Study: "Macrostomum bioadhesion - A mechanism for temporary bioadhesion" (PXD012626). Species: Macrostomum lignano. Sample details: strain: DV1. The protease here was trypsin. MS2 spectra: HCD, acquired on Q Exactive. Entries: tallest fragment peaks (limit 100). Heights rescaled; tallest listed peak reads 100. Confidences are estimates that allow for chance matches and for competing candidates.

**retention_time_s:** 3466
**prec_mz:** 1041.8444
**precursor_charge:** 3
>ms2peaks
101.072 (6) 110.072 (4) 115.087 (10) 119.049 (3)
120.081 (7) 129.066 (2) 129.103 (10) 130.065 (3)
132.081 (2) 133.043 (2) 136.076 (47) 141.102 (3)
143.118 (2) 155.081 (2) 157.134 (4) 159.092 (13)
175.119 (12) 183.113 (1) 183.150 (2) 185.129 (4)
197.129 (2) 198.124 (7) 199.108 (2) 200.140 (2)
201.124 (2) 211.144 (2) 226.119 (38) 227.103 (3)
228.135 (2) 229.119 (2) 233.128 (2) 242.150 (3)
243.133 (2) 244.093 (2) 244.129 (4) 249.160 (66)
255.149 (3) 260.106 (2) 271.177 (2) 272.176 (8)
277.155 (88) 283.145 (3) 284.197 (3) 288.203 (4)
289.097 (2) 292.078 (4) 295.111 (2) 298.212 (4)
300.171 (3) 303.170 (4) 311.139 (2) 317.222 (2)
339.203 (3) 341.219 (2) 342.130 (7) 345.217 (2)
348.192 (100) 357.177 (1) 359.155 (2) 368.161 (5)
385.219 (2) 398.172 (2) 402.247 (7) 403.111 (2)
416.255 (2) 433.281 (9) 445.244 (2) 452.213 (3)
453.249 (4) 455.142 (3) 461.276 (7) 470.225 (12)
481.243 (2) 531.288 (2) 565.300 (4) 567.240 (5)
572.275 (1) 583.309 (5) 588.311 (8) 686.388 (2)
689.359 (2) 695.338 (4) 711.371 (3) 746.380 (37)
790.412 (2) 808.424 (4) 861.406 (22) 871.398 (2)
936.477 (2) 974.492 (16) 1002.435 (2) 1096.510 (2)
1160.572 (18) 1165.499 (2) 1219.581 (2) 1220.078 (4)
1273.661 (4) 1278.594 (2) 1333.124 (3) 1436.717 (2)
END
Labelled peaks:
175.119 y1 +R
288.203 y2 +L
402.247 y3 +N
531.288 y4 +E
588.311 y5 +G
689.359 y6 +T
746.380 y7 +G
861.406 y8 +D
974.492 y9 +I
1160.572 y10 +W
1273.661 y11 +I
1436.717 y12 +Y
1219.581 y20^2+
277.155 b2 +YL
348.192 b3 +A
461.276 b4 +L
686.388 b6 +PQ
271.177 y2-NH3
385.219 y3-NH3
572.275 y10-NH3^2+
249.160 a2
433.281 a4
157.134 internal LA-CO
183.150 internal LP-CO
185.129 internal LA
198.124 internal PQ-CO
199.108 internal PE-CO
200.140 internal NL-CO
201.124 internal ID-CO
211.144 internal LP
226.119 internal PQ
227.103 internal PE
228.135 internal NL
229.119 internal ID
242.150 internal IQ
244.093 internal EN
244.129 internal DK
272.176 internal IW-CO
289.097 internal QC[Carbamidomethyl]
292.078 internal C[Carbamidomethyl]M
295.111 internal MY
298.212 internal LAL
300.171 internal IW
339.203 internal LPQ
342.130 internal PED
357.177 internal ENL
452.213 internal PQPE
455.142 internal C[Carbamidomethyl]MY
470.225 internal PEDK
567.240 internal PQPED
583.309 internal PEDKI
695.338 internal PQPEDK
711.371 internal PEDKIQ
101.072 imm Q
133.043 imm C(cam)
136.076 imm Y
159.092 imm W
1220.078 y20^2+ isotope
Leading candidate: YLALPQPEDKIQC[Carbamidomethyl]MYIWIDGTGENLR
Probability correct: 0.99
Formula: C140H215N35O42S2
Theoretical neutral mass: 3122.5205 Da
Explained intensity: 84%
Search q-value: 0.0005
Observed mass: 3122.511 Da